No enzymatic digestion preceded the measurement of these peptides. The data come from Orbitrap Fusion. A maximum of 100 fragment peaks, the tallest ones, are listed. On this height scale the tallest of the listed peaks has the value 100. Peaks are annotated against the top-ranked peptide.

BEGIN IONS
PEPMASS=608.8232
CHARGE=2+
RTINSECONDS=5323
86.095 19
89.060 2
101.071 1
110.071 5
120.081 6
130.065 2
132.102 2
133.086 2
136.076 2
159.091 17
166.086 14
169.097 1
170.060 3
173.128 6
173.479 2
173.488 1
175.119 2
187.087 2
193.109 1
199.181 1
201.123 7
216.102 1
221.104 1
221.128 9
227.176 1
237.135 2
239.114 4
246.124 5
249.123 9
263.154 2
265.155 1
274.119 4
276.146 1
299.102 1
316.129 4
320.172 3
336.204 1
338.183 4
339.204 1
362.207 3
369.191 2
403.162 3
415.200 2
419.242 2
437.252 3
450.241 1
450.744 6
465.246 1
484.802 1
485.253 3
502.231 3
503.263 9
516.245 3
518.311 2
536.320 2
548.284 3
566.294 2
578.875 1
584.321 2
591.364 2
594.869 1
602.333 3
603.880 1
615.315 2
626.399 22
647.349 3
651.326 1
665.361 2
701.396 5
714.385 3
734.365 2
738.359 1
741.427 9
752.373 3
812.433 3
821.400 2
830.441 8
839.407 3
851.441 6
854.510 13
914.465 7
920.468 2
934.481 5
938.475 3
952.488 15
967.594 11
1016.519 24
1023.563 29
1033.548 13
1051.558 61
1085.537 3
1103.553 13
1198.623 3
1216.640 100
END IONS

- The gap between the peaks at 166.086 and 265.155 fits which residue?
  Observed difference: 99.069. Matching residue: valine (V). Residue mass: 99.068.

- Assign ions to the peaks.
  y1 +F = 166.086; y2 +V = 265.155; y4 +HT = 503.263; y5 +V = 602.333; y6 +V = 701.396; y7 +E = 830.441; y8 +W = 1016.519; y9 +S = 1103.553; b2 +IS = 201.123; b4 +WE = 516.245; b5 +V = 615.315; b6 +V = 714.385; b7 +H = 851.441; b8 +T = 952.488; b9 +V = 1051.558; y4-H2O = 485.253; y5-H2O = 584.321; y7-H2O = 812.433; y9-H2O = 1085.537; b3-H2O = 369.191; b8-H2O = 934.481; b9-H2O = 1033.548; a2 = 173.128; a9 = 1023.563; precursor = 1216.640; int(HT-H2O) = 221.104; int(VH) = 237.135; int(HT) = 239.114; int(SW-CO) = 246.124; int(SW) = 274.119; int(WE) = 316.129; int(VHT-H2O) = 320.172; int(VVH) = 336.204; int(VHT) = 338.183; int(SWE) = 403.162; int(WEV) = 415.200; int(VVHT) = 437.252; int(EVVH) = 465.246; int(SWEV) = 502.231; L/I immonium = 86.095; H immonium = 110.071; F immonium = 120.081; W immonium = 159.091

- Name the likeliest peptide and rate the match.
  ISWEVVHTVF 0.99